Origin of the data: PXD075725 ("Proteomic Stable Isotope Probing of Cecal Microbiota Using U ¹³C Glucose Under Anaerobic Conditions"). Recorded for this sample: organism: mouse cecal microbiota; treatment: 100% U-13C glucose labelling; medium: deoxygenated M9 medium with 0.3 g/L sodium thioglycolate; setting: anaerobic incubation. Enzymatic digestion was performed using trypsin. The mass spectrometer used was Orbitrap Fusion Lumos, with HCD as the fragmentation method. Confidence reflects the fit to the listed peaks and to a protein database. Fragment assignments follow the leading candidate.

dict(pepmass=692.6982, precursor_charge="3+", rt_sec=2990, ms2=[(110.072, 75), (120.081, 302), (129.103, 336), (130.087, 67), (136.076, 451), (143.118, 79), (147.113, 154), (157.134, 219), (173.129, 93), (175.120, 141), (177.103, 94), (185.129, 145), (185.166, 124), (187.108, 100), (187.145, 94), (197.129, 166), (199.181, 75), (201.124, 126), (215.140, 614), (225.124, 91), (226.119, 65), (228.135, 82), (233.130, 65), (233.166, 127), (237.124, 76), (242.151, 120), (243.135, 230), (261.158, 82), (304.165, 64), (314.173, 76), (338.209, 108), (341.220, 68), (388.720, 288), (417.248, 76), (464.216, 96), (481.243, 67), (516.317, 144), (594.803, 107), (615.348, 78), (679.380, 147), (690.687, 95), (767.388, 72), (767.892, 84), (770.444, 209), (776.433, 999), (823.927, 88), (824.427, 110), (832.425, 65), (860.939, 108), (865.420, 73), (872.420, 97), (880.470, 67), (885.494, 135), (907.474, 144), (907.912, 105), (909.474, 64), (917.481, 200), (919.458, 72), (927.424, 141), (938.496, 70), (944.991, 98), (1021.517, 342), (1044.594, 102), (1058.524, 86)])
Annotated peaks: 136.076: immonium Y, 157.134: int(IA-CO), 175.120: y1+, 185.129: int(IA), 187.108: int(SV), 215.140: a2+, 225.124: b2-H2O+, 243.135: b2+, 304.165: y2+, 338.209: b3-H2O+, 388.720: y6++, 417.248: y3+, 516.317: y4+, 679.380: y5+, 776.433: y6+, 860.939: y15++, 907.474: y7+, 917.481: y16++, 938.496: b9-H2O+, 1021.517: y8+
Candidates:
- EIIADKAQSVNMPYVIER, 99%
Error: +0.3 ppm | Matched intensity: 50% | Order not fixed by the main ion series: E1-I2, A4-V10